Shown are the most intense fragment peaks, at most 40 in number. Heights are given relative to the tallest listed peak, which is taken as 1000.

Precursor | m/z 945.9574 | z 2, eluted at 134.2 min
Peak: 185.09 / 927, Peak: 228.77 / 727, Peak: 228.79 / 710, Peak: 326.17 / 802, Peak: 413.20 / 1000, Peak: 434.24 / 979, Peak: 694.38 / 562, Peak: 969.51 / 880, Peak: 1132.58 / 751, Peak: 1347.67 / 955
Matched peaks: 434.24 is y(4); 694.38 is y(6); 969.51 is y(8); 1132.58 is y(9); 1347.67 is y(11); 185.09 is b(2); 413.20 is b(4); 326.17 is internal PLD
Proposed peptide: SPLDMSQYQFLFGTTR [probable]
PTMs: none
Mass error: +1.1 ppm
Backbone bonds with an ion: 7 of 15
Species: Caenorhabditis elegans
Observed mass: 1889.900 Da
Residues the ladder does not order: S1-P2, L3-D4, S6-Q7, Q9-F10, L11-F12, G13-R16

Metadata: Material from Caenorhabditis elegans was analysed. The sample: material: whole animals, neuronal proteins labelled by TurboID; genotype: pan-neuronal pkc-1(A160E) gain of function; pan-neuronal TurboID; time: young adult; extract: streptavidin-enriched proteins, total peptides. Protease for the digest: trypsin. The fragmentation method was HCD, and the measurements were made on Q Exactive HF.